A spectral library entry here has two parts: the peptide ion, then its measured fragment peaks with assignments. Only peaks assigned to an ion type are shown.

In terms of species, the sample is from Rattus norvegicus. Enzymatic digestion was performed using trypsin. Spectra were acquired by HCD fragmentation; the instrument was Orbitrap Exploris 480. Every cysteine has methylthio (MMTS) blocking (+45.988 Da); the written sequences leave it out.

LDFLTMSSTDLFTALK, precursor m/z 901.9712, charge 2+
120.0809 : 1000 "imm F", 129.1023 : 224 "y1-H2O", 130.0860 : 89 "y1-NH3", 147.1131 : 209 "y1"
201.1239 : 86 "a2", 229.1185 : 139 "b2", 260.1967 : 99 "y2", 376.1868 : 317 "b3"
649.3229 : 91 "y12-NH3^2", 893.4604 : 92 "p-NH3^2", 908.5183 : 95 "y8", 995.5388 : 190 "y9"
1082.5747 : 441 "y10", 1213.6171 : 346 "y11", 1314.6620 : 460 "y12", 1427.7438 : 92 "y13"
Match confidence: very strong, 99%